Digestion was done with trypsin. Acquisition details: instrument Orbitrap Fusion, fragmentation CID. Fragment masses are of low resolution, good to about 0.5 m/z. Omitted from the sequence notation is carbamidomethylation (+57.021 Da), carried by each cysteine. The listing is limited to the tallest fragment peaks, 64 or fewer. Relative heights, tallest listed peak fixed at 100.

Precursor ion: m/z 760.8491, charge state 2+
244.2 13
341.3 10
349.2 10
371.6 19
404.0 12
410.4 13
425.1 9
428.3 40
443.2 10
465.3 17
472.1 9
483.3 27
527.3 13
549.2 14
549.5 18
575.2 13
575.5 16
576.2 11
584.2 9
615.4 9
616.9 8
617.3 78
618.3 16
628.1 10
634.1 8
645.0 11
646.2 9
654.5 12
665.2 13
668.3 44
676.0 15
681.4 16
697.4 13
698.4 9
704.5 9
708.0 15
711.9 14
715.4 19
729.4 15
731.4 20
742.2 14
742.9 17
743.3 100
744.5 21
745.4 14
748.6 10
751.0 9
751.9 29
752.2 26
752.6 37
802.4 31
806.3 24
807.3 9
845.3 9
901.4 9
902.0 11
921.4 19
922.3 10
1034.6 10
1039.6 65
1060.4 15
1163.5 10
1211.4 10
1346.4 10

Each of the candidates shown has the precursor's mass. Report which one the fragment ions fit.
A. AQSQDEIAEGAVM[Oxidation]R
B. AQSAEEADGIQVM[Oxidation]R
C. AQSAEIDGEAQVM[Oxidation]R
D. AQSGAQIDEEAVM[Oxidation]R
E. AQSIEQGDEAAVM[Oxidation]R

The answer is C, AQSAEIDGEAQVM[Oxidation]R. Counting the matched b and y ions gives 3 for A, 6 for B, 10 for C, 2 for D and 4 for E.

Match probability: 99%
Peak annotations: y4 = 549.5, y7 = 806.3, y8 = 921.4, y9 = 1034.6, y10 = 1163.5, b7 = 715.4, b9 = 901.4, y6-18 = 731.4, b4-17 = 341.3, b7-18 = 697.4, prec-18(2+) = 751.9, y7 isotope = 807.3, y8 isotope = 922.3